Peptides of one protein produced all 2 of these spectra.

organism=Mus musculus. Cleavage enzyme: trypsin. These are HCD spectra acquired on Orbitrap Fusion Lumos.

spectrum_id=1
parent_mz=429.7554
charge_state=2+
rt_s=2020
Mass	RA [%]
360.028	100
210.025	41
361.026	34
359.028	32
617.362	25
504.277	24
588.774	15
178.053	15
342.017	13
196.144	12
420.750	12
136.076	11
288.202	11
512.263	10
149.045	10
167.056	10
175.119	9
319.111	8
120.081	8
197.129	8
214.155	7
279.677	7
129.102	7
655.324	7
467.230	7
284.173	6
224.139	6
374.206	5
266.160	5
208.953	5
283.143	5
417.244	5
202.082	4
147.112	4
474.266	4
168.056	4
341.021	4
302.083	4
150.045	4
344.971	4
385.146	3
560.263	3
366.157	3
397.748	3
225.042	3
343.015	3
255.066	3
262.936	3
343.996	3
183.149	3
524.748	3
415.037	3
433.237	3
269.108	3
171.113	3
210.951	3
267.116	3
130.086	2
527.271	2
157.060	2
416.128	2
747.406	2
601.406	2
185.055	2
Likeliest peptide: QIISELR
Confidence in the match: high
Close rivals: none found
Marked peaks:
* 175.119 = y1
* 214.155 = a2
* 224.139 = b2-H2O
* 288.202 = y2
* 417.244 = y3
* 420.750 = precursor-H2O++
* 504.277 = y4
* 617.362 = y5

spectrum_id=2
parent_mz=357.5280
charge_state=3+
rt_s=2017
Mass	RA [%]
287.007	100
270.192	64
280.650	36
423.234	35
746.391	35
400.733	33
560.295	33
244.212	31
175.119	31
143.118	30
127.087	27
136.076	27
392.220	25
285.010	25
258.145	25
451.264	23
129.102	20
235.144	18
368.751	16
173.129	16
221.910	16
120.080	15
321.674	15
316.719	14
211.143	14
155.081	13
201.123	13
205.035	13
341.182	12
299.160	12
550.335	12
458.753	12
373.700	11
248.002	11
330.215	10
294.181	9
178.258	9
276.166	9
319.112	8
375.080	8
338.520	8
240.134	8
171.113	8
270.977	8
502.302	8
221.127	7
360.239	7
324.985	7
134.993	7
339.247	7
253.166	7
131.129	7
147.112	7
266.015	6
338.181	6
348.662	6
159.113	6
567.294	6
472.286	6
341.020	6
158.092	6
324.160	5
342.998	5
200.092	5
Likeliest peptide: GPGISVHFTR
Confidence in the match: high
Close rivals: none found
Marked peaks:
* 120.080 = imm(F)
* 127.087 = a2
* 155.081 = b2
* 158.092 = y1-NH3
* 175.119 = y1
* 240.134 = internal-GIS-H2O
* 258.145 = internal-GIS
* 276.166 = y2
* 280.650 = y4++
* 321.674 = y5-NH3++
* 338.520 = y9+++
* 373.700 = y6++
* 423.234 = y3
* 458.753 = y8++
* 560.295 = y4
* 746.391 = y6

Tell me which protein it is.
Cytochrome P450 7B1 (Cyp7b1, Q60991).

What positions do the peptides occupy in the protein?
QIISELR (205-211), GPGISVHFTR (332-341).

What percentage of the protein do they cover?
3% coverage, from 17 of 507 residues.